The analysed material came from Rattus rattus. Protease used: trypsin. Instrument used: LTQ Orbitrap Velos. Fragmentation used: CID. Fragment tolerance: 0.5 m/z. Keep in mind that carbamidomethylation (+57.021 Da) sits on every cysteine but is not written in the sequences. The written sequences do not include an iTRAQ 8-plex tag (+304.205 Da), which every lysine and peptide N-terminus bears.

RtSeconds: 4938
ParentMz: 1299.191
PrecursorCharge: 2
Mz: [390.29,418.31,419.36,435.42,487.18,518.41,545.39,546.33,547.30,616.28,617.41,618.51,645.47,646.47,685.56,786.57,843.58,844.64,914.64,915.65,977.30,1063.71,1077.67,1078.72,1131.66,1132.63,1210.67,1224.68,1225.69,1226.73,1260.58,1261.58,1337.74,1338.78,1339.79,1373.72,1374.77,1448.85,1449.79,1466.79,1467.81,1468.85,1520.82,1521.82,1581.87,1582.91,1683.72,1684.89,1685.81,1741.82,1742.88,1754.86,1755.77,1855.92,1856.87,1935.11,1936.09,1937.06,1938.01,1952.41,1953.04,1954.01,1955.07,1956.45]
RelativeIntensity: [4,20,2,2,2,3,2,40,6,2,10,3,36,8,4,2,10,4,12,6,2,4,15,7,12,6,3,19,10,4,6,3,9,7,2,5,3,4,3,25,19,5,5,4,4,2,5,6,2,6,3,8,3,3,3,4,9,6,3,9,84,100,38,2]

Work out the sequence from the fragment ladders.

Neutral mass 2596.367 Da (precursor m/z 1299.191, 2+).

y series | from C-terminus | start H2O + H+ (19.018):
y 685.56: +666.54 = a gap (residues unknown)
y 786.57: +101.01 = T
y 843.58: +57.01 = G
y 914.64: +71.06 = A
y 1077.67: +163.03 = Y
y 1224.68: +147.01 = F
y 1337.74: +113.06 = L/I
y 1466.79: +129.05 = E
y 1581.87: +115.08 = D
y 1741.82: +159.95 = C(+57.02)
y 1855.92: +114.10 = N
y 1953.04: +97.12 = P
From the last y ion to the intact peptide (MH+): 644.33 = a gap (residues unknown)

b series, N-terminal end first, starting from the mass of a proton (1.007):
b1 418.31: +417.30 = L/I with the terminal +304.21
b2 546.33: +128.02 = Q
b3 645.47: +99.14 = V
b 1131.66: +486.19 = a gap (residues unknown)
b 1260.58: +128.92 = E
b 1373.72: +113.14 = L/I
b 1520.82: +147.10 = F
b 1683.72: +162.90 = Y
b 1754.86: +71.14 = A

Reading, N- to C-terminus: LQVPNCDELFYAGT[666.54] (unresolved stretches are given as masses). Read L as L or I.

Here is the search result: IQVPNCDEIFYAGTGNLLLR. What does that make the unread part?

Gap 666.54 -> GNLLLR (666.418)
Peptide mass: 2596.363 Da (calculated).

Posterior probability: 0.99
Marked peaks:
* 1954.01 = y17+i
* 1953.04 = y17
* 546.33 = b2
* 645.47 = b3
* 1466.79 = y13
* 418.31 = b1
* 1467.81 = y13+i
* 1224.68 = y11
* 1077.67 = y10
* 1131.66 = b7
* 914.64 = y9
* 1225.69 = y11+i
* 617.41 = a3
* 843.58 = y8
* 1337.74 = y12
* 1936.09 = y17-17
* 646.47 = b3+i
* 1754.86 = b12
* 1078.72 = y10+i
* 1338.78 = y12+i
* 1684.89 = b11+i
* 1937.06 = y17-17+i
* 547.30 = b2+i
* 1132.63 = b7+i
* 1741.82 = y15
* 915.65 = y9+i
* 1260.58 = b8
* 1373.72 = b9
* 1520.82 = b10
* 1683.72 = b11
* 844.64 = y8+i
* 1581.87 = y14
* 1935.11 = y17-18
* 390.29 = a1
* 1448.85 = y13-18
* 1521.82 = b10+i
* 685.56 = y6
* 1374.77 = b9+i
* 1742.88 = y15+i
* 1856.87 = y16+i
* 1755.77 = b12+i
* 1261.58 = b8+i
* 518.41 = a2
* 1855.92 = y16
* 1582.91 = y14+i
* 419.36 = b1+i
* 786.57 = y7